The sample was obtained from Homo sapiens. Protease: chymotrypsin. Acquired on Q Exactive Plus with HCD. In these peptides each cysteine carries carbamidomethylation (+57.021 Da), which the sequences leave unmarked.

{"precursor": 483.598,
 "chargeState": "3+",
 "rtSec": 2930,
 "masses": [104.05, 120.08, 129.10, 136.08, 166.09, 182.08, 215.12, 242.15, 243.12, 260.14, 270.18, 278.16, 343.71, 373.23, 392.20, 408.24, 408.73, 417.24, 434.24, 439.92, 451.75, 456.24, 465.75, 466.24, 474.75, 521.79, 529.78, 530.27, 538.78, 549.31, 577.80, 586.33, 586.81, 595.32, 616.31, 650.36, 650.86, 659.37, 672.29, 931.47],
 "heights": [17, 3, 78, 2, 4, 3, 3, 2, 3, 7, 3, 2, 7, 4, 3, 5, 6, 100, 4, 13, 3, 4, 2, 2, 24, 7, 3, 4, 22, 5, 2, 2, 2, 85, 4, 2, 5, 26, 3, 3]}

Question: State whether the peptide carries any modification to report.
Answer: Yes. To be listed: deamidation on N5.

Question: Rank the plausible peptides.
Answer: MKLQN[Deamidated]QRGGRIF
Assignment confidence: very strong, 99%

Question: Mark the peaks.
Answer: M immonium = 104.05 | F immonium = 120.08 | y1 = 166.09 | int LQ = 242.15 | b2-NH3 = 243.12 | b2 = 260.14 | b3 = 373.23 | y7-NH3++ = 408.73 | y7++ = 417.24 | y11+++ = 439.92 | y8-NH3++ = 466.24 | y8++ = 474.75 | y9-NH3++ = 530.27 | y9++ = 538.78 | y5 = 549.31 | y10-NH3++ = 586.81 | y10++ = 595.32 | b5 = 616.31 | y11-NH3++ = 650.86 | y11++ = 659.37 | y8-NH3 = 931.47